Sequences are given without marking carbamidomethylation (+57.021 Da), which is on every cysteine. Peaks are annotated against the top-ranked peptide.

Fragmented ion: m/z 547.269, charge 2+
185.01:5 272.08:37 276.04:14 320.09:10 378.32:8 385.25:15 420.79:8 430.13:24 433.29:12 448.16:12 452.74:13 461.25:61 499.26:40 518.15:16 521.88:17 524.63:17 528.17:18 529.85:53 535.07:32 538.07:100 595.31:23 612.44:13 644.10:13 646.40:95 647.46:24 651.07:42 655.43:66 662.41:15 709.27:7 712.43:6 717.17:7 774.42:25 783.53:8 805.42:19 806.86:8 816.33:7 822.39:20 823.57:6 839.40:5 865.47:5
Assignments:
  185.01 y(1) +R[Label:13C(6)15N(4)]
  272.08 y(2) +S
  385.25 y(3) +I
  499.26 y(4) +N
  646.40 y(5) +F
  774.42 y(6) +Q
  461.25 y(7)^2+ +F
  320.09 b(3) +GDF
  448.16 b(4) +Q
  595.31 b(5) +F
  709.27 b(6) +N
  822.39 b(7) +I
  430.13 b(4)-18
  805.42 b(7)-17
  538.07 precursor-18^2+
  647.46 y(5) 13C
  823.57 b(7) 13C
Peptide call: GDFQFNISR[Label:13C(6)15N(4)]
Confidence: near certain
Intensity explained: 57%
Backbone bonds with an ion: 7 of 8
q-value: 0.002
From protein: Beta-galactosidase (lacZ, P00722)
Residues the ladder does not order: G1-D2

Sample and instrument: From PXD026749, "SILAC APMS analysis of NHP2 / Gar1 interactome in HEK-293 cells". The origin of the sample is Homo sapiens. The sample: strain: HEK293 Flp-In T-REx; material: GFP-Trap immunoprecipitate from whole-cell extract; treatment: doxycycline induction of GFP-tagged bait; time: 3 h induction; extract: SDS-PAGE gel slices, in-gel trypsin digest; mixed silac conditions: parental control cells (light), GFP-NHP2 (medium), GFP-GAR1 (heavy). Peptides were generated by digestion with trypsin. Mass spectrometer used: LTQ Orbitrap Elite. Fragments were measured at unit resolution, so match them within 0.5 m/z.